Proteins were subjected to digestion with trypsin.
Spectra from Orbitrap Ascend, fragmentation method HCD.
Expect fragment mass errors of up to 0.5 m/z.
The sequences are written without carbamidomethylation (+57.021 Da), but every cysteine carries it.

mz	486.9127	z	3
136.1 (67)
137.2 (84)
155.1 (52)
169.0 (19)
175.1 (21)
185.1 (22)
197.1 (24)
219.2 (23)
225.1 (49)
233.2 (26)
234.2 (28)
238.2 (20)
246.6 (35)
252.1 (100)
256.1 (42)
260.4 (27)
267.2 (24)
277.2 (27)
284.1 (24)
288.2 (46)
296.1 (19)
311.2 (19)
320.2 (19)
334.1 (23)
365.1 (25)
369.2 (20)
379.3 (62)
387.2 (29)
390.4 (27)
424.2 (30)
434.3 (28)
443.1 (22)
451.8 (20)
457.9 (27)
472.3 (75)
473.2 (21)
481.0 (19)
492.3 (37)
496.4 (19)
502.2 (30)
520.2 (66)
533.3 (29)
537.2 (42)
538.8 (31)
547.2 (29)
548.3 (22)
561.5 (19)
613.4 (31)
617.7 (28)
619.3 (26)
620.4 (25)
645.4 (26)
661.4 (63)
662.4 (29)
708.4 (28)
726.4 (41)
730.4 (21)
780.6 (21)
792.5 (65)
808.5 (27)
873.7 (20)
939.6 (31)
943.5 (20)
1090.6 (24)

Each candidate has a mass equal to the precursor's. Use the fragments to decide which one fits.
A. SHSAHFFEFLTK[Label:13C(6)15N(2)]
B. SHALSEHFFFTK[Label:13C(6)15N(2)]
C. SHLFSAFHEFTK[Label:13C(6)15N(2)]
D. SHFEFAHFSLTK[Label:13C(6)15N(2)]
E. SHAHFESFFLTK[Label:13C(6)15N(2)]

Pick A, SHSAHFFEFLTK[Label:13C(6)15N(2)]. For the b and y ions, the match counts are 16 for A, 6 for B, 5 for C, 8 for D and 10 for E.

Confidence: secure
Ions assigned:
y1-H2O: 137.2
b8^2: 472.3
b5: 520.2
y6: 792.5
y1: 155.1
b2: 225.1
y2: 256.1
y8^2: 538.8
y7: 939.6
b5-H2O: 502.2
y11^3: 457.9
y5: 645.4
b4-H2O: 365.1
b9: 1090.6
a2: 197.1
a3: 284.1
b6^2: 334.1
y3^2: 185.1
y3: 369.2
b8: 943.5
y2-H2O: 238.2
p-H2O^3: 481.0